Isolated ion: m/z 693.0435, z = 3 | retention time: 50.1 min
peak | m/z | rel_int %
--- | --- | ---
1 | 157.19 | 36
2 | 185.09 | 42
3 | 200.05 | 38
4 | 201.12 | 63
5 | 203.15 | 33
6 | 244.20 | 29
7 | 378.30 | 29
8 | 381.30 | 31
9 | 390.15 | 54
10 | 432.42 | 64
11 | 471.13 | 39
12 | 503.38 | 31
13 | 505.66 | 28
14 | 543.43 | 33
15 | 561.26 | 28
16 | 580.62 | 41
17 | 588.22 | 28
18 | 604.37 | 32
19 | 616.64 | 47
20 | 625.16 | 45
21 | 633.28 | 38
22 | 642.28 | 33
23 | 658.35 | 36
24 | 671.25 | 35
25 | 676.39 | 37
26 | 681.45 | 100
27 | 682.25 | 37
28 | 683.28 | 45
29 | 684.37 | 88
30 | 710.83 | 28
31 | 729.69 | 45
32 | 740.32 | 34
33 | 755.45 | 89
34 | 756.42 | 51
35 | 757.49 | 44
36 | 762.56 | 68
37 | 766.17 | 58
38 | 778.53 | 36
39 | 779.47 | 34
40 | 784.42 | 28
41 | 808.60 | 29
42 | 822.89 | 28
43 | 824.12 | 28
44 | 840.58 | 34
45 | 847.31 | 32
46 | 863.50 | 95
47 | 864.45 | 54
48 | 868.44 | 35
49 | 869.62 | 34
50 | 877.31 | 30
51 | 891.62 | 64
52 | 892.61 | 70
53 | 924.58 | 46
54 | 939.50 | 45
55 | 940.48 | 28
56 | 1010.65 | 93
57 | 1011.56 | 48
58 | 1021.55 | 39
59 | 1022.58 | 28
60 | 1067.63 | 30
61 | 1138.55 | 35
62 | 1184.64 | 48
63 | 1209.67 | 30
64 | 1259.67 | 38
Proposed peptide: LDKGEVLLAQFTENTSAIK [0.99]
Modified residues: none | Formula: C92H153N23O31 | Theoretical neutral mass: 2076.1103 Da | Intensity explained: 36% | Observed mass: 2076.109 Da | Order not fixed by the main ion series: L1-E5, N14-K19
Annotation: 633.28: y6+ | 762.56: y7+ | 863.50: y8+ | 1010.65: y9+ | 505.66: y9++ | 1138.55: y10+ | 1209.67: y11+ | 543.43: b5+ | 642.28: b6+ | 755.45: b7+ | 378.30: b7++ | 868.44: b8+ | 939.50: b9+ | 1067.63: b10+ | 658.35: b12++ | 201.12: a2+ | 561.26: y10-H2O++ or y10-NH3++ | 756.42: b7+ 13C | 864.45: y8+ 13C | 940.48: b9+ 13C | 1011.56: y9+ 13C

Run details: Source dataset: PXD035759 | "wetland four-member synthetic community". Sample conditions: organism: Ruminiclostridium cellulolyticum + Desulfovibrio vulgaris + Methanospirillum hungatei + Methanosaeta concilii; strain: H10 + Hildenborough + JF-1 + GP6; material: cells (quad-culture cell pellet); medium: modified VM medium with 10 g/L cellulose. Enzymatic digestion was performed using trypsin. Mass spectrometer: LTQ Orbitrap Elite. Fragmentation method: HCD. Fragments were measured at unit resolution, so match them within 0.5 m/z.